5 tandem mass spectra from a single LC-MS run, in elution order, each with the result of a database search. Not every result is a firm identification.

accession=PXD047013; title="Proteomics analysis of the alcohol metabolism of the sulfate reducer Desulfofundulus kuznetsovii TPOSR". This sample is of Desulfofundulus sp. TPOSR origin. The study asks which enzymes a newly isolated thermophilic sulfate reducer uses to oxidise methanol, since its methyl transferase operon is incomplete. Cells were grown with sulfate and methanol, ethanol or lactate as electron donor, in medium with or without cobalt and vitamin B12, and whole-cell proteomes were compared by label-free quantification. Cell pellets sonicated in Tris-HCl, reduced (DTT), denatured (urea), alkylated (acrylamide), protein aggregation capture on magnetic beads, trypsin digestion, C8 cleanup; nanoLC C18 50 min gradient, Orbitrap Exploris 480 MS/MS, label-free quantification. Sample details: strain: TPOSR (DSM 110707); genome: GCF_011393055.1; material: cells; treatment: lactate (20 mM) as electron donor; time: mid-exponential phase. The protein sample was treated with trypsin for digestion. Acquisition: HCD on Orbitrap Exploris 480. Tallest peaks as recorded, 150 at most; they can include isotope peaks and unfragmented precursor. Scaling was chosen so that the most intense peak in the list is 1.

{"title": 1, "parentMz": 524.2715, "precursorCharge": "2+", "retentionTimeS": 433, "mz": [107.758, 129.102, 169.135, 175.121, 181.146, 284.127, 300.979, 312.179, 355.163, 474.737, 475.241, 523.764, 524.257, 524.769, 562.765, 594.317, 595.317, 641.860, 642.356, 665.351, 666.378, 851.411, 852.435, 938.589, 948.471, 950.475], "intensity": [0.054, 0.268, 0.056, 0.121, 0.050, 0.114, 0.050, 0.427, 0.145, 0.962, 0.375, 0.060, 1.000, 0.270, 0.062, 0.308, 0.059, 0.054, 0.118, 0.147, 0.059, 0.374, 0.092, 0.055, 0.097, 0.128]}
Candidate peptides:
#1 VPGEAPHQGR - fairly confident, 90%
Share of listed intensity explained: 50%
Ion assignments:
169.14: a2
175.12: y1
284.13: int. PGE
355.16: int. PGEA
474.74: y9^2+
475.24: y9^2+ M+1
594.32: y5
595.32: y5 M+1
665.35: y6
851.41: y8
948.47: y9

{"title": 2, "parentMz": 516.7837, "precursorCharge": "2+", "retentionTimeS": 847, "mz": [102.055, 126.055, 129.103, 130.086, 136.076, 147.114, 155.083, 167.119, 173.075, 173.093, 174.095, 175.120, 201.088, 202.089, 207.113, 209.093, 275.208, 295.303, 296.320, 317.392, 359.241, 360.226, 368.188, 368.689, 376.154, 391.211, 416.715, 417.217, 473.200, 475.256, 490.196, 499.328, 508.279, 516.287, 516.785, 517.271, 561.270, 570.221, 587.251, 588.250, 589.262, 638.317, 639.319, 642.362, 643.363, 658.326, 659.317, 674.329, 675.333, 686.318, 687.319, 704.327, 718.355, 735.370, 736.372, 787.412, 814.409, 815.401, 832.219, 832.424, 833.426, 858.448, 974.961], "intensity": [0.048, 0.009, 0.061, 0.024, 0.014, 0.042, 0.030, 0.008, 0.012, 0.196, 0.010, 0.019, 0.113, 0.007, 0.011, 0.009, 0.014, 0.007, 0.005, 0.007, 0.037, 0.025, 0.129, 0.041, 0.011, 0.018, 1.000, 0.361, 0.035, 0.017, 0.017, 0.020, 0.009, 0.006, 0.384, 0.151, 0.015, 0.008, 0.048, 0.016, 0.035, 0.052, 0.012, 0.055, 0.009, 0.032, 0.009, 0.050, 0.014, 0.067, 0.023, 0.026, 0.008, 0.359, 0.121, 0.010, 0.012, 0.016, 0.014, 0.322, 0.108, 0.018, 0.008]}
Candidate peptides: no reliable match

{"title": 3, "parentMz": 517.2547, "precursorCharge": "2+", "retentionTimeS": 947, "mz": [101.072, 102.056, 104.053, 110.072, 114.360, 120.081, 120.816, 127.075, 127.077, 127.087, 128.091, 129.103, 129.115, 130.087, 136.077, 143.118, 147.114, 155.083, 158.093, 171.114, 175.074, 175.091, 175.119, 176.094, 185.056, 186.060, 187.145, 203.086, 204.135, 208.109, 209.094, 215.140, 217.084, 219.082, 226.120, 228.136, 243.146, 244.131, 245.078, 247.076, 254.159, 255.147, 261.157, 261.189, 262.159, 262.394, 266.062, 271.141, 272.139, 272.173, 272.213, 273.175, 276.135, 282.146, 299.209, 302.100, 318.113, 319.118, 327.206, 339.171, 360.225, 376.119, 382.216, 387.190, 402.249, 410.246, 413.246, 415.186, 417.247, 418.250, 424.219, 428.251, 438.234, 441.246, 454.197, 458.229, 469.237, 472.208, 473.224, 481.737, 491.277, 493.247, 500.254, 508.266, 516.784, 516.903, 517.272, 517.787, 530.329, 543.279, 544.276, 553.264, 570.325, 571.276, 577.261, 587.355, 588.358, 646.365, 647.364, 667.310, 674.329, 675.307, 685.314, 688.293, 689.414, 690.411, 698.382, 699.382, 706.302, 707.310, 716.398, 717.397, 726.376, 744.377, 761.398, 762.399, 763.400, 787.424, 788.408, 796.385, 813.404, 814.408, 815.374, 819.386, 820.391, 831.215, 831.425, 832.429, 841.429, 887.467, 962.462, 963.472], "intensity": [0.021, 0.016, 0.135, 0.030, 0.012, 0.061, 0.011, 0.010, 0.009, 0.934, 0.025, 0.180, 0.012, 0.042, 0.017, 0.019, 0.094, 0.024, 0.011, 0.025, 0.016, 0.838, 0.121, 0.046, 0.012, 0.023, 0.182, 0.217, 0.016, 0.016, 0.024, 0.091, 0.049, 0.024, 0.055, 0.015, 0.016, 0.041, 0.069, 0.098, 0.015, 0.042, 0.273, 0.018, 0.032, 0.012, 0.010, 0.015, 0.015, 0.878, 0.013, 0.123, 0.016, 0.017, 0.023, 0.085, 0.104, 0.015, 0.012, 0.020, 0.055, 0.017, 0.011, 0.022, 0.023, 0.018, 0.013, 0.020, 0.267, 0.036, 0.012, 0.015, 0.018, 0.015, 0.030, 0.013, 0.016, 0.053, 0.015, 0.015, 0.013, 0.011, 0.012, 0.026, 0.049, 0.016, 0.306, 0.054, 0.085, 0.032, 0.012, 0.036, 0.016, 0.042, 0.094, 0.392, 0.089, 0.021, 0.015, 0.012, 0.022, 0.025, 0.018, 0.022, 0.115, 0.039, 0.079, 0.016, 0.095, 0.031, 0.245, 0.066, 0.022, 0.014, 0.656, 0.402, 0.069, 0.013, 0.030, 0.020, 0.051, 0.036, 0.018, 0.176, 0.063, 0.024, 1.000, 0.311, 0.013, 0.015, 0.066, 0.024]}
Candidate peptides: no peptide assigned

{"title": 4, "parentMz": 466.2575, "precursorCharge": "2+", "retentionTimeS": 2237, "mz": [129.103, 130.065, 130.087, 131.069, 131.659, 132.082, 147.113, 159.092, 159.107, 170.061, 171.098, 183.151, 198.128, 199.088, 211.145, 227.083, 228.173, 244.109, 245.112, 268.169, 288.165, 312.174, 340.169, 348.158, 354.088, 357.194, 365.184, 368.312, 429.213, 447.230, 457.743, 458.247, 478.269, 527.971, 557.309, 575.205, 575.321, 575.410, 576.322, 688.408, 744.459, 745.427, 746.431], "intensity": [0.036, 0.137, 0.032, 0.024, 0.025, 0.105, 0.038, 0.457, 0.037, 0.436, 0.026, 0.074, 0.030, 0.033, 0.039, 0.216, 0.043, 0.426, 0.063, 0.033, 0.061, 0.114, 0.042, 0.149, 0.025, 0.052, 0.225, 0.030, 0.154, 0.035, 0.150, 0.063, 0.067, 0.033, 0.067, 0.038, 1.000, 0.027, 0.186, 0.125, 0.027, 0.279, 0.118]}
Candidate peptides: unidentified

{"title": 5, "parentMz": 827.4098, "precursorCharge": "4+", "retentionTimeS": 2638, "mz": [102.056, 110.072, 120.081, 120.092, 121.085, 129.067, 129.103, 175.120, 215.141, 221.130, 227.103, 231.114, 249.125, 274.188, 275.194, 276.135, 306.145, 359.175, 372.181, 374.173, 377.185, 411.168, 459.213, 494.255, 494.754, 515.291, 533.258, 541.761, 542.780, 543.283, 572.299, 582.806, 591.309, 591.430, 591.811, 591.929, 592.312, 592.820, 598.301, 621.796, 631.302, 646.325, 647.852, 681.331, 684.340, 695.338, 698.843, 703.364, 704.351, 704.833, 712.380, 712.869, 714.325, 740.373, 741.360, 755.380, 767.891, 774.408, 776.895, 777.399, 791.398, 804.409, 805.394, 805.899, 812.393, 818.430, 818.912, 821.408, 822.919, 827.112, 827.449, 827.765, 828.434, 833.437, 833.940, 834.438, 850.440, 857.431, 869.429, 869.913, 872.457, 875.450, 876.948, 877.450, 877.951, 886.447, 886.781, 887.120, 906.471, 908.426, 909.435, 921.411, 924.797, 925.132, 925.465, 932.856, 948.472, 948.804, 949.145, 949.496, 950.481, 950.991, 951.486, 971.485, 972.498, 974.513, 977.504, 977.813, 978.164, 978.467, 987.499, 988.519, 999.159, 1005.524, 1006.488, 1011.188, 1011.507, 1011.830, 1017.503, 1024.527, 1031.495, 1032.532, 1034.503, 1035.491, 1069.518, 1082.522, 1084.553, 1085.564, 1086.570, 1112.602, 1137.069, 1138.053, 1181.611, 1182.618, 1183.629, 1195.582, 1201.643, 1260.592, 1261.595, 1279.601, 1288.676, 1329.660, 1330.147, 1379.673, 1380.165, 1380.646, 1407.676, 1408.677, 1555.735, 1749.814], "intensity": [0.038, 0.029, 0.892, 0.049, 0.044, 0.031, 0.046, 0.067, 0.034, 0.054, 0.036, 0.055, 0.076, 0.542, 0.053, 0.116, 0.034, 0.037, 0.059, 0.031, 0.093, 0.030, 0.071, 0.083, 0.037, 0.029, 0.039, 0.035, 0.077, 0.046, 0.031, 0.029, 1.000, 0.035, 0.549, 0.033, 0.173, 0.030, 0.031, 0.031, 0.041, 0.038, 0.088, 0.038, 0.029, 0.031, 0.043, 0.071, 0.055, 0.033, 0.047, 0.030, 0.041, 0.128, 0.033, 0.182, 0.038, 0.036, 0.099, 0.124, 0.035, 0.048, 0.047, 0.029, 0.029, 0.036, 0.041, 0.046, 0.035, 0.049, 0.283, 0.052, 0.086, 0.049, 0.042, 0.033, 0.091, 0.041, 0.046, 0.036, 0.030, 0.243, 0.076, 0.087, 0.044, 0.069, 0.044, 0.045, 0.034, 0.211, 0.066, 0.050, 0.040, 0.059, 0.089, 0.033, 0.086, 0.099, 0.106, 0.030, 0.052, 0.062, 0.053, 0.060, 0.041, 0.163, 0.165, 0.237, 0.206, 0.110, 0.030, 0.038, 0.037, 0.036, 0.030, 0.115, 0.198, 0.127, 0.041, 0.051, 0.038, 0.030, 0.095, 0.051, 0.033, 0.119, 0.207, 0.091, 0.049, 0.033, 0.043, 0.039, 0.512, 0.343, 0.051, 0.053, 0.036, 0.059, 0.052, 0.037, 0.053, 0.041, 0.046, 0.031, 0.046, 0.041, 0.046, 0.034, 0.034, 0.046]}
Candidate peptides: no peptide assigned